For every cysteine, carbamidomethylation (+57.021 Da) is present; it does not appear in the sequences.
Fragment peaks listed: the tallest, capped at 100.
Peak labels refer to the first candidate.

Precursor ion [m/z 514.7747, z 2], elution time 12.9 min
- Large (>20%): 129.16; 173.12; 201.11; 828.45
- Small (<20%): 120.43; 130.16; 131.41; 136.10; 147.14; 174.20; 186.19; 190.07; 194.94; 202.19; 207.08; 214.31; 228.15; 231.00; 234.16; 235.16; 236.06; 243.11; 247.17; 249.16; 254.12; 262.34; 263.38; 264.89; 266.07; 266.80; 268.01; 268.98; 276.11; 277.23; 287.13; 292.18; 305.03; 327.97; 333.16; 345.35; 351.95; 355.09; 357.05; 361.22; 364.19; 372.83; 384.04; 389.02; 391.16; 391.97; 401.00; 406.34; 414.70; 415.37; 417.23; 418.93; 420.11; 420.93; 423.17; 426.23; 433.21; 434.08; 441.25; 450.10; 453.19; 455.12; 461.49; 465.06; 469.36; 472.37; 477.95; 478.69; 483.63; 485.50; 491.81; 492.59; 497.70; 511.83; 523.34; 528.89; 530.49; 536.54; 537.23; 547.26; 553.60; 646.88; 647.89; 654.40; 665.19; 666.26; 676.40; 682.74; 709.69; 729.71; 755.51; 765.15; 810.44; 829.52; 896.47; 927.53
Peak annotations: 129.16 is y1-H2O+; 136.10 is immonium Y; 147.14 is y1+; 173.12 is a2+; 201.11 is b2+; 276.11 is y2+; 364.19 is b3+; 414.70 is y6++; 423.17 is y3+; 537.23 is y4+; 665.19 is y5+; 810.44 is y6-H2O+; 828.45 is y6+; 829.52 is y6+ isotope; 927.53 is y7+
Top hit: TVYKNFEK, 99%
PTMs: none
Precursor error: +1.0 ppm
Intensity explained: 47%
Bond coverage: 7 of 7
Source protein: Neuronal cell adhesion molecule (NRCAM, Q92823)

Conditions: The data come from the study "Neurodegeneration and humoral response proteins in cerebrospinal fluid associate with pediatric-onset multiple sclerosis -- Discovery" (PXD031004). The sample is from Homo sapiens. The protease here was trypsin. Recorded on Orbitrap Fusion. The fragment scans are low resolution (about ±0.5 m/z).